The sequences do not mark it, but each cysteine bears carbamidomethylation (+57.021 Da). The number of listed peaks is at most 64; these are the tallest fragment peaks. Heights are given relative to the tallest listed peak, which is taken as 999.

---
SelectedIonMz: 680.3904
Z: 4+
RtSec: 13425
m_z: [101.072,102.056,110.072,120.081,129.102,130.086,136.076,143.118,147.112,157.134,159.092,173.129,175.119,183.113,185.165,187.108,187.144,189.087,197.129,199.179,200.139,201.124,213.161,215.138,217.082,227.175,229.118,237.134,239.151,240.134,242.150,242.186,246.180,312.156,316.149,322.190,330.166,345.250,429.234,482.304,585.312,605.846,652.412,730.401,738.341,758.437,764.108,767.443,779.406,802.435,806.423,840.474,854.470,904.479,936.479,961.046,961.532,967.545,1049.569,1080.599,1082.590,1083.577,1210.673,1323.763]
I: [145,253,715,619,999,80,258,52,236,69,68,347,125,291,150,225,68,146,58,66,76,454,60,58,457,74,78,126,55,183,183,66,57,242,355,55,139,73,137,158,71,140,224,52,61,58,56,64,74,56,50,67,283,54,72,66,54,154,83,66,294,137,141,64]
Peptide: ISEVLQKLQNEILKDLSDGIHVVK (prob. 0.99)
Modified residues: none | Calculated mass: 2717.5327 Da | Organism: Homo sapiens
Annotation:
Imm-Q 101.072
Imm-E 102.056
Imm-H 110.072
y1-H2O 129.102
y1-NH3 130.086
y1 147.112
y3++ 173.129
b2-H2O 183.113
internal VL-CO 185.165
internal SE-CO 189.087
internal IL-CO 199.179
b2 201.124
internal VL 213.161
internal SE 217.082
internal IL 227.175
internal EV 229.118
internal HV 237.134
internal LQ 242.150
internal KL 242.186
y2 246.180
b3-H2O 312.156
internal SEV 316.149
b3 330.166
y3 345.250
b4 429.234
y4 482.304
y11++ 605.846
y6 652.412
y20+++ 764.108
y7 767.443
y15++ 840.474
y8 854.470
y17++ 961.046
y9 967.545
y19-NH3++ 1080.599
y10 1082.590
y11 1210.673
y12 1323.763

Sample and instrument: Sample from Homo sapiens. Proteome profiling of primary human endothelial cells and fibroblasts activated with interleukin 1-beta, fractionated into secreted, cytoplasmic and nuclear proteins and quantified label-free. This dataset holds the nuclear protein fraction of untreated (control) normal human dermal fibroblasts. Sample conditions: material: primary fibroblasts; treatment: untreated control; extract: nuclear protein fraction; method: LC-MS/MS Q Exactive, data-dependent, label-free. Protein cleavage by trypsin. Acquired with HCD fragmentation.